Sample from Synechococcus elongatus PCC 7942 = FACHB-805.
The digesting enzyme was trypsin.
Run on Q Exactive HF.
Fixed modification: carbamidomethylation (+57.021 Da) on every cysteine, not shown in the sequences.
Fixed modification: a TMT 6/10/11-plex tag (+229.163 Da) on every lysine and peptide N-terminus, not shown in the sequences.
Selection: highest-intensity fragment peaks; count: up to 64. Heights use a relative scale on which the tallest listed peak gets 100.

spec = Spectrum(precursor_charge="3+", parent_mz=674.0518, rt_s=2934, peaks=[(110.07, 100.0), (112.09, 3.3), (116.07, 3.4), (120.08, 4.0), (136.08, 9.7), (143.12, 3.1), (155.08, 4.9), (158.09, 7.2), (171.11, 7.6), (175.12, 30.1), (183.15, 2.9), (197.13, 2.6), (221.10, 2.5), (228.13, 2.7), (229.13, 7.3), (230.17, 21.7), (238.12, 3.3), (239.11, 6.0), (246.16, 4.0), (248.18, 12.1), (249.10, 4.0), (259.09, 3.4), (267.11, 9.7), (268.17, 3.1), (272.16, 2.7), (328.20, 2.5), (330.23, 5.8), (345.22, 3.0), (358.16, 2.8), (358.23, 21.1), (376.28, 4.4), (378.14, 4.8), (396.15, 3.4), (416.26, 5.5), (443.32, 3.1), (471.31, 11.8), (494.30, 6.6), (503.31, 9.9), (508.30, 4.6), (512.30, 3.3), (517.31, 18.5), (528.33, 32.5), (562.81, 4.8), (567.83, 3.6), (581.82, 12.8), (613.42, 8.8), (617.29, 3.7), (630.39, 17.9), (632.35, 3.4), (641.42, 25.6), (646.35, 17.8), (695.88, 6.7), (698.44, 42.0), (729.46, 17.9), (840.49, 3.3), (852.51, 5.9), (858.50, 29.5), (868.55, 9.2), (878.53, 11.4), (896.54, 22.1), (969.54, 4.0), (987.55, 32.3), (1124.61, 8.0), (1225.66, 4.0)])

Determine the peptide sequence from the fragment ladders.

The precursor at m/z 674.0518 with charge 3+ has a neutral mass of 2019.134 Da.

y series from the C-terminal end, starting value H2O + H+ (19.018):
y1 175.12: +156.10 = R
y2 246.16: +71.04 = A
y3 345.22: +99.06 = V
y4 416.26: +71.04 = A
y5 517.31: +101.05 = T
y6 630.39: +113.08 = L/I
y7 729.46: +99.07 = V
y8 858.50: +129.04 = E
y9 987.55: +129.05 = E
y10 1124.61: +137.06 = H
y11 1225.66: +101.05 = T
Delta (MH+ - last y): 794.48 = a gap (residues unknown)

For the b series, read from the N-terminus and start from a proton (1.007):
b1 358.23: +357.22 = Q with the terminal +229.16
b2 471.31: +113.08 = L/I
b3 528.33: +57.02 = G
b4 641.42: +113.09 = L/I
b5 698.44: +57.02 = G
b7 896.54: +198.10 = a gap (could be P + T, in either order)

Joining the ladders at b 698.44 and y 1225.66: 97.05 = P

So the match is QLGLGPTHEEVITAVAR, and its mass works out to 2019.132 Da. The steps do not tell L from I, so the letters chosen there are not shown by the ladders.

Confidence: almost certain
Explained peaks:
- imm(H), 110.07
- imm(R-NH3), 112.09
- LG-CO internal, 143.12
- GP internal, 155.08
- y1-NH3, 158.09
- LG internal, 171.11
- y1, 175.12
- TH-H2O internal, 221.10
- GLG internal, 228.13
- y2-NH3, 229.13
- intact tag, 230.17
- TH internal, 239.11
- y2, 246.16
- HE-H2O internal, 249.10
- EE internal, 259.09
- HE internal, 267.11
- LGP internal, 268.17
- TAV internal, 272.16
- y3-NH3, 328.20
- a1, 330.23
- y3, 345.22
- EEV internal, 358.16
- b1, 358.23
- HEE-H2O internal, 378.14
- HEE internal, 396.15
- y4, 416.26
- a2, 443.32
- b2, 471.31
- b8-H2O²⁺, 508.30
- y5, 517.31
- b3, 528.33
- y10²⁺, 562.81
- b9²⁺, 581.82
- a4, 613.42
- y6, 630.39
- b4, 641.42
- b10²⁺, 646.35
- b11²⁺, 695.88
- b5, 698.44
- y7, 729.46
- y8-H2O, 840.49
- y8, 858.50
- a7, 868.55
- b7-H2O, 878.53
- b7, 896.54
- y9-H2O, 969.54
- y9, 987.55
- y10, 1124.61
- y11, 1225.66